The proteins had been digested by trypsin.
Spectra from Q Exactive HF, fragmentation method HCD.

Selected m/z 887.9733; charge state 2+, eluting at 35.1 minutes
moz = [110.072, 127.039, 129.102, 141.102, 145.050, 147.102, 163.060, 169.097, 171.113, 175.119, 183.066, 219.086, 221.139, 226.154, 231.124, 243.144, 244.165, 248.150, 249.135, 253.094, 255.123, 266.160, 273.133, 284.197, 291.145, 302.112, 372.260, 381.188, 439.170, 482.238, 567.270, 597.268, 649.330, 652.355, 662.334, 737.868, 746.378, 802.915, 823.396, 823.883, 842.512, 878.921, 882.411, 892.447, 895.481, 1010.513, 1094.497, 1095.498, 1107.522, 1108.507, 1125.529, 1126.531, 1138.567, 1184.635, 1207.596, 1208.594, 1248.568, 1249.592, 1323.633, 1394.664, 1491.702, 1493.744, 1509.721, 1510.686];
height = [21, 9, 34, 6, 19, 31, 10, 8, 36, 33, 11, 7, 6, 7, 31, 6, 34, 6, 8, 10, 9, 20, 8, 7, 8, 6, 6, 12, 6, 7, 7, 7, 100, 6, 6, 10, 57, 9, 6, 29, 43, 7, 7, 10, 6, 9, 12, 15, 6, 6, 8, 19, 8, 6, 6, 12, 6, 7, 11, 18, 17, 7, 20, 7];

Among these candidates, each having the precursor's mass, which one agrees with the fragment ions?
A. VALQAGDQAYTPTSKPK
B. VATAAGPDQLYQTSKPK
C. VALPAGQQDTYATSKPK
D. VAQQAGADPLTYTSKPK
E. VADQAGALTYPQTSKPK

C fits best.

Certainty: 0.99
What each peak is:
mz,ion
244.165,y2 +PK
372.260,y3 +K
895.481,y8
1010.513,y9 +D
1138.567,y10 +Q
1323.633,y12 +GQ
662.334,y12^2+
1394.664,y13 +A
746.378,y14^2+ +P
802.915,y15^2+ +L
171.113,b2 +VA
284.197,b3 +L
129.102,y1-18
226.154,y2-18
1249.592,y11-17
737.868,y14-17^2+
1126.531,b11-18
482.238,int PAGQQ
Probably mixed in: KHDWISDKDPYVDR [z=2] - y1 175.119, b2 266.160, b3 381.188, b4 567.270, y5 649.330, b7 882.411, y7 892.447, b9 1125.529, y10 1207.596